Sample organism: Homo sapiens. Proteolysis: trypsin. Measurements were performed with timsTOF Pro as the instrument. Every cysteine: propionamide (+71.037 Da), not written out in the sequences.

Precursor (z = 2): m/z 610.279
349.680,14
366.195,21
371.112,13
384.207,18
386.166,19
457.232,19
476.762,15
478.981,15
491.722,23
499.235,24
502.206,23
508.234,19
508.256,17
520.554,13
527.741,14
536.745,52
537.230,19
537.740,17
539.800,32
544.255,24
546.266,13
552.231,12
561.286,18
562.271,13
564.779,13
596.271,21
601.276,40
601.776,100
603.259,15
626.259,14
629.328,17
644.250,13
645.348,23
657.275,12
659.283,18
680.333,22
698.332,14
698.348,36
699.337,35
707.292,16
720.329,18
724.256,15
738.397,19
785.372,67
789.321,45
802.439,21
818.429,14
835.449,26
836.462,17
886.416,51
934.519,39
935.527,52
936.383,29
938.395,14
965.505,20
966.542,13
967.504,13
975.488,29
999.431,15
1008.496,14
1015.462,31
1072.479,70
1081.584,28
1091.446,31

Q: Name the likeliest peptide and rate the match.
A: {"FGETSHNYHK": 0.99}

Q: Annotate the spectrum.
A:
precursor-NH3 2+	601.776
y9	1072.479
y6	785.372
y9 2+	536.745
y7	886.416
precursor-H2O 2+	601.276
y8	1015.462
b8	936.383
y8-H2O 2+	499.235
y4-NH3	544.255
internal-SHNY	502.206
y8 2+	508.234
b9 2+	537.230
y4	561.286
b6	659.283
y9-H2O 2+	527.741
y5	698.332
internal-HNYH	552.231